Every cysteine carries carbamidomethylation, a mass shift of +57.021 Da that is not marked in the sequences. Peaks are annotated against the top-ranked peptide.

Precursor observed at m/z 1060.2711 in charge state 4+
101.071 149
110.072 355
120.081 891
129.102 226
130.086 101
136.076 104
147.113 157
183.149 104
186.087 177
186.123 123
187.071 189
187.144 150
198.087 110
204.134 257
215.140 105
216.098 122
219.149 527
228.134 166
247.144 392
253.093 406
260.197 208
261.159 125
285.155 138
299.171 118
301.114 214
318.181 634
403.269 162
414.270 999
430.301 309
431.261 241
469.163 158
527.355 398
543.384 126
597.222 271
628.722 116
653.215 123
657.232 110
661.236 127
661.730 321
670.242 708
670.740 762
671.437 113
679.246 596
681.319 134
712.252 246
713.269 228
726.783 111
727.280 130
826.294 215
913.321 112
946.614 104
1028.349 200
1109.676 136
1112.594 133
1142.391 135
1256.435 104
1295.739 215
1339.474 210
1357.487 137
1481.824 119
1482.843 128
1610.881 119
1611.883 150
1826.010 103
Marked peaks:
147.113,y1 +K
260.197,y2 +I
187.144,y3^2 +I
430.301,y4 +G
543.384,y5 +I
671.437,y6 +Q
946.614,y8 +FK
1109.676,y9 +Y
1295.739,y11 +AD
1481.824,y13 +SV
1610.881,y14 +E
1112.594,y20^2
253.093,b2 +HD
469.163,b4 +SE
597.222,b5 +Q
712.252,b6 +D
826.294,b7 +N
913.321,b8 +S
1028.349,b9 +D
1142.391,b10 +N
1256.435,b11 +N
628.722,b11^2
1357.487,b12 +T
679.246,b12^2
129.102,y1-H2O
130.086,y1-NH3
1339.474,b12-H2O
670.242,b12-H2O^2
670.740,b12-NH3^2
726.783,b13-H2O^2
727.280,b13-NH3^2
186.087,int(QG)
187.071,int(GE)
198.087,int(NT-H2O)
215.140,int(TI)
216.098,int(NT)
219.149,int(FV-CO)
228.134,int(VQ)
247.144,int(FV)
261.159,int(IF)
285.155,int(VQG)
299.171,int(QGL)
301.114,int(GEN)
101.071,imm. Q
110.072,imm. H
120.081,imm. F
136.076,imm. Y
1611.883,y14+i
Rank 1: HDSEQDNSDNNTIFVQGLGENVTIESVADYFKQIGIIK, secure
Calculated mass: 4237.0451 Da
Precursor error: +2.4 ppm
Explained intensity: 72%
Species: Homo sapiens
Observed mass: 4237.055 Da

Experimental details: Sample species: Homo sapiens. For digestion, trypsin was used. The technique used to fragment the peptides was HCD.